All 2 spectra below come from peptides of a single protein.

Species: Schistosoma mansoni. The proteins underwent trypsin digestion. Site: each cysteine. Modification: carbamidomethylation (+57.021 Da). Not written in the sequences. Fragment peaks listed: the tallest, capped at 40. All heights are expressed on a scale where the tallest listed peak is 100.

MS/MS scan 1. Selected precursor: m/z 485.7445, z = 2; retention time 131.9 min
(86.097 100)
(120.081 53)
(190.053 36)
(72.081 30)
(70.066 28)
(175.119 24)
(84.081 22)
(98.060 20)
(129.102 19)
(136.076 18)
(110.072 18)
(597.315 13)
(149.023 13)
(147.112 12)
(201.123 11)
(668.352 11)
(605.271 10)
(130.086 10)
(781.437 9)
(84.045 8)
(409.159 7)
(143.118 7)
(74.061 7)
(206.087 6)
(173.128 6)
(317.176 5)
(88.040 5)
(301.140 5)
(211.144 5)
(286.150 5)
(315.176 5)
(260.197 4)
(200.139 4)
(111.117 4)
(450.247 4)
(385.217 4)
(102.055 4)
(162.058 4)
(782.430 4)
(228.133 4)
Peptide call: [+42.0106]-M[+15.9949]LAFFQR (99%)
Assigned peaks:
| m/z | ion |
|---|---|
| 84.045 | immonium Q-NH3 |
| 86.097 | immonium L/I |
| 120.081 | immonium F |
| 162.058 | a1 |
| 175.119 | y1 |
| 190.053 | b1 |
| 286.150 | y2-NH3 |
| 450.247 | y3 |
| 597.315 | y4 |
| 668.352 | y5 |
| 781.437 | y6 |

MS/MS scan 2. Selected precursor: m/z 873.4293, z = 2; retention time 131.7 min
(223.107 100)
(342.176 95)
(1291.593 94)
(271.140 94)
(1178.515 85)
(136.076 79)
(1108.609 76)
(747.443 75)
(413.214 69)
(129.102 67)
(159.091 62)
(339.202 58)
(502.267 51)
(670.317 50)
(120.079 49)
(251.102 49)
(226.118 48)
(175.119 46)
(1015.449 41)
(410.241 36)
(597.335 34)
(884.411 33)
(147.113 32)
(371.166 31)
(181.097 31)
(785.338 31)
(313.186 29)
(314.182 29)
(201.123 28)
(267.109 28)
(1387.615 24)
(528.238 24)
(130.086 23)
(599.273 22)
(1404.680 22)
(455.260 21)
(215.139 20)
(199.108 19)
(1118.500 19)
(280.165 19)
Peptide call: GVNAIIYMVDAADHEK (99%)
Assigned peaks:
| m/z | ion |
|---|---|
| 129.102 | a2 |
| 130.086 | y1-NH3 |
| 136.076 | immonium Y |
| 147.113 | y1 |
| 267.109 | HE internal |
| 271.140 | b3 |
| 314.182 | a4 |
| 342.176 | b4 |
| 413.214 | y3 |
| 455.260 | b5 |
| 528.238 | y4 |
| 599.273 | y5 |
| 670.317 | y6 |
| 785.338 | y7 |
| 884.411 | y8 |
| 1015.449 | y9 |
| 1178.515 | y10 |
| 1291.593 | y11 |
| 1404.680 | y12 |

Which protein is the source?
ADP-ribosylation factor-like 10, arl10 (G4VC98).

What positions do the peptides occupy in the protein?
MLAFFQR (1-7), GVNAIIYMVDAADHEK (88-103).

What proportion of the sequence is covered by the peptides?
23 of the 185 residues, or 12%.